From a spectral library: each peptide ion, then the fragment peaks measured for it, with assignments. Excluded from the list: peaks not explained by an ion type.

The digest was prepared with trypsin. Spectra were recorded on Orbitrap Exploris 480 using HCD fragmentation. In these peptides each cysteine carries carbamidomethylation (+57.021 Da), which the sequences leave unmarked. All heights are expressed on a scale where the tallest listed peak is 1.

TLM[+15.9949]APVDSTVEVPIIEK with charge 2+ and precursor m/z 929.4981
(187.144, 0.298) a2
(191.085, 0.275) internal M[+15.9949]A-CO
(197.129, 0.112) b2-H2O
(215.140, 0.218) b2
(219.080, 0.293) internal M[+15.9949]A
(258.144, 0.112) y2-H2O
(276.157, 0.138) y2
(312.155, 0.240) internal PVD
(362.174, 0.476) b3
(389.240, 0.190) y3
(433.210, 0.146) b4
(599.379, 1.000) y5
(698.446, 0.151) y6
(713.395, 0.139) y13²⁺
(926.553, 0.120) y8
(1114.638, 0.174) y10
(1229.667, 0.221) y11
(1425.787, 0.511) y13
(1496.820, 0.158) y14
Est. probability: 0.99